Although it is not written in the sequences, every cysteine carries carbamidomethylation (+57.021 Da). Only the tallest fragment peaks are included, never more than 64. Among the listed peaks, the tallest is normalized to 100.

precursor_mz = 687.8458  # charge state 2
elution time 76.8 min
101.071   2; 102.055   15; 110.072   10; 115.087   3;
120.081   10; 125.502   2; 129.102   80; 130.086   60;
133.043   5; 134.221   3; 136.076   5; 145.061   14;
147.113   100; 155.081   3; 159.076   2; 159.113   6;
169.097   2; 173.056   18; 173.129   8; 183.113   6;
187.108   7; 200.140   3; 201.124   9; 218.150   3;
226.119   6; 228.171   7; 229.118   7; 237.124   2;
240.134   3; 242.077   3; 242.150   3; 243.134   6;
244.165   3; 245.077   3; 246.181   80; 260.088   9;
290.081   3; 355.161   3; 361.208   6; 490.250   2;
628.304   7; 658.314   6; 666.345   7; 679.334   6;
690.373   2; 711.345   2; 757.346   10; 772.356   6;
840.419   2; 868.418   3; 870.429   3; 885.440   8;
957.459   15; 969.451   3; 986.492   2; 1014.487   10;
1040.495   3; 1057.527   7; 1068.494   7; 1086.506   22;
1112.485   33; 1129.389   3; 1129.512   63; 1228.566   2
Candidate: [+43.0058]-ESLERNLEDVK (90%)
Formula: C56H95N17O23 | Mass error: -1.2 ppm | Cleavages seen: 8 of 10 | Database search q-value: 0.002 | Protein: Keratin, type I cytoskeletal 20 (Krt20, Q9D312) | Residues: 315-325 | Protein's organism: Mus musculus
Marked peaks:
- 147.113: y1
- 129.102: y1-H2O
- 246.181: y2
- 1129.512: b9
- 130.086: y1-NH3
- 1112.485: b9-NH3
- 173.056: b1
- 102.055: imm E
- 145.061: a1
- 1014.487: b8
- 201.124: internal SL
- 260.088: b2
- 173.129: internal SL-CO
- 885.440: b7
- 228.171: y2-H2O
- 772.356: b6
- 361.208: y3
- 243.134: internal LE
- 658.314: b5
- 183.113: internal SL-H2O
- 679.334: precursor-NH3^2
- 245.077: internal ED
- 355.161: b3-H2O
- 868.418: b7-NH3
- 242.077: b2-H2O
- 986.492: a8
- 490.250: y4

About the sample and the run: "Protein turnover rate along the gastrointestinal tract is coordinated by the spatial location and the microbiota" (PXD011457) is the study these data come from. Organism: Mus musculus. Sample conditions: fraction: SAX fraction pH 11. Peptides were generated by digestion with trypsin. Precursor fragmentation: HCD.